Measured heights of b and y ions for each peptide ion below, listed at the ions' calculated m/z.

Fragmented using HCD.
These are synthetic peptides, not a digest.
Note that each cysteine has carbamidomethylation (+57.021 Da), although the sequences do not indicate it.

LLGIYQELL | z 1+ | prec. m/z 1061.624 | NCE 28
[227.175, 12] b2
[284.197, 43] b3
[374.229, 10] y3
[397.281, 20] b4
[502.287, 17] y4
[560.344, 13] b5
[665.350, 20] y5
[688.403, 21] b6
[817.445, 100] b7
[930.529, 42] b8
[948.540, 16] y8

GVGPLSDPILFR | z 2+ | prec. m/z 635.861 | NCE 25
[157.097, 6] b2
[175.119, 3] y1
[214.119, 4] b3
[311.171, 1] b4
[322.187, 6] y2
[424.255, 8] b5
[435.271, 4] y3
[511.287, 5] b6
[529.306, 54] y9++
[557.816, 100] y10++
[607.351, 2] y11++
[626.314, 5] b7
[645.408, 43] y5
[760.435, 20] y6
[847.467, 33] y7
[949.535, 1] b10
[960.551, 7] y8
[1057.604, 5] y9
[1114.625, 9] y10

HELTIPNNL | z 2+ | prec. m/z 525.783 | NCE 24
[132.102, 4] y1
[246.145, 11] y2
[267.109, 4] b2
[346.192, 2] b6++
[360.188, 2] y3
[380.193, 3] b3
[403.214, 2] b7++
[457.241, 60] y4
[460.235, 16] b8++
[481.241, 8] b4
[570.325, 1] y5
[594.325, 100] b5
[691.377, 1] b6
[805.420, 18] b7
[919.463, 9] b8

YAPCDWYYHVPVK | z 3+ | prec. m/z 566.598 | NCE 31
[147.113, 31] y1
[235.108, 44] b2
[246.181, 7] y2
[290.184, 8] y5++
[343.234, 100] y3
[371.716, 3] y6++
[442.302, 21] y4
[453.248, 2] y7++
[546.287, 5] y8++
[579.361, 16] y5
[603.801, 7] y9++
[683.816, 21] y10++
[732.342, 56] y11++
[742.425, 16] y6
[767.861, 4] y12++
[905.488, 11] y7
[1091.567, 7] y8
[1206.594, 10] y9
[1366.625, 4] y10

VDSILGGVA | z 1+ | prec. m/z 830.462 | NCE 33
[189.123, 6] y2
[215.103, 29] b2
[246.145, 7] y3
[302.135, 100] b3
[415.219, 47] b4
[416.250, 20] y5
[528.303, 13] b5
[642.346, 23] b7
[741.414, 5] b8

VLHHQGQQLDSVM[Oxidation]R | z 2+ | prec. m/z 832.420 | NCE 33
[175.119, 9] y1
[213.160, 1] b2
[322.154, 2] y2
[350.219, 57] b3
[421.223, 1] y3
[487.278, 15] b4
[508.255, 20] y4
[578.797, 1] b10++
[615.336, 14] b5
[623.282, 3] y5
[657.815, 25] y11++
[672.358, 5] b6
[726.344, 33] y12++
[736.366, 3] y6
[782.886, 6] y13++
[800.416, 100] b7
[864.424, 2] y7
[928.475, 6] b8
[992.483, 2] y8
[1041.559, 3] b9
[1049.504, 16] y9
[1156.586, 10] b10
[1177.563, 16] y10
[1314.622, 15] y11
[1342.686, 1] b12

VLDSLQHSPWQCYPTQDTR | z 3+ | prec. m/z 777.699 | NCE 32
[175.119, 5] y1
[213.160, 17] b2
[276.167, 47] y2
[328.187, 6] b3
[359.180, 13] y6++
[391.194, 5] y3
[397.214, 2] b7++
[415.219, 3] b4
[440.712, 3] y7++
[519.252, 6] y4
[582.296, 3] b10++
[620.300, 11] y5
[646.325, 5] b11++
[717.353, 100] y6
[726.340, 5] b12++
[793.420, 5] b7
[838.368, 5] y13++
[880.416, 37] y7
[977.505, 3] b9
[1002.455, 4] y16++
[1040.447, 33] y8
[1059.969, 9] y17++
[1116.511, 3] y18++
[1163.584, 8] b10
[1168.505, 10] y9
[1291.643, 5] b11
[1354.584, 2] y10
[1451.637, 20] y11
[1538.669, 7] y12
[1675.728, 1] y13

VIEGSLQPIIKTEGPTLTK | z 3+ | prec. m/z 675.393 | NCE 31
[147.113, 7] y1
[213.160, 63] b2
[248.160, 14] y2
[342.202, 7] b3
[361.245, 4] y3
[486.256, 1] b5
[487.779, 3] y9++
[544.322, 4] y10++
[559.345, 5] y5
[600.864, 2] y11++
[616.366, 19] y6
[640.385, 3] b12++
[649.390, 58] y12++
[704.906, 30] b13++
[713.419, 5] y13++
[727.398, 6] b7
[745.409, 6] y7
[769.961, 6] y14++
[813.477, 8] y15++
[824.451, 2] b8
[841.988, 46] y16++
[846.457, 18] y8
[889.009, 3] b17++
[906.509, 100] y17++
[937.535, 2] b9
[963.051, 7] y18++
[974.552, 18] y9
[1050.619, 5] b10
[1087.636, 13] y10
[1200.720, 4] y11
[1279.762, 4] b12
[1297.773, 70] y12
[1408.805, 3] b13
[1425.831, 3] y13

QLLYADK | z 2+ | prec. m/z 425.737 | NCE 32
[147.113, 80] y1
[242.150, 8] b2
[262.140, 76] y2
[305.166, 5] y5++
[333.177, 90] y3
[355.234, 3] b3
[496.240, 100] y4
[589.334, 2] b5
[609.324, 52] y5
[704.361, 4] b6
[722.408, 10] y6

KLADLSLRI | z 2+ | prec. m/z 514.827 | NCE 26
[242.186, 17] b2
[288.203, 1] y2
[313.223, 7] b3
[401.287, 2] y3
[428.250, 14] b4
[449.279, 10] b8++
[450.779, 1] y8++
[488.319, 15] y4
[541.334, 4] b5
[601.403, 27] y5
[628.366, 1] b6
[716.430, 22] y6
[741.451, 2] b7
[787.467, 100] y7
[900.551, 64] y8

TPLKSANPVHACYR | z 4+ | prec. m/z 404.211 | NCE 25
[175.119, 2] y1
[199.108, 5] b2
[285.129, 5] y4++
[301.482, 11] y7+++
[338.182, 4] y2
[349.198, 2] b10+++
[353.658, 26] y5++
[403.192, 4] y6++
[405.229, 2] b8++
[434.884, 13] y11+++
[451.719, 48] y7++
[472.579, 31] y12+++
[498.213, 9] y3
[504.930, 100] y13+++
[508.740, 9] y8++
[523.293, 1] b10++
[544.259, 4] y9++
[569.250, 19] y4
[587.775, 35] y10++
[598.356, 2] b6
[651.822, 27] y11++
[706.309, 24] y5
[708.364, 6] y12++
[712.399, 1] b7
[805.377, 1] y6
[902.430, 3] y7

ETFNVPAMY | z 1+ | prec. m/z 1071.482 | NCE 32
[182.081, 11] y1
[231.098, 8] b2
[313.122, 67] y2
[378.166, 9] b3
[384.159, 7] y3
[481.212, 100] y4
[492.209, 30] b4
[580.280, 5] y5
[591.277, 27] b5

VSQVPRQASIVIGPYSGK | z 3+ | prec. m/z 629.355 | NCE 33
[147.113, 4] y1
[187.108, 11] b2
[204.134, 10] y2
[276.145, 4] y5++
[291.166, 27] y3
[315.166, 18] b3
[361.198, 2] y7++
[414.235, 6] b4
[433.746, 1] b8++
[454.230, 4] y4
[477.262, 7] b9++
[511.287, 2] b5
[533.804, 3] b10++
[551.282, 35] y5
[608.304, 100] y6
[721.388, 61] y7
[736.915, 64] y14++
[786.449, 20] y15++
[820.456, 31] y8
[841.965, 6] b16++
[850.478, 20] y16++
[893.994, 30] y17++
[933.540, 5] y9
[953.516, 27] b9
[1020.572, 4] y10
[1066.600, 33] b10
[1165.669, 15] b11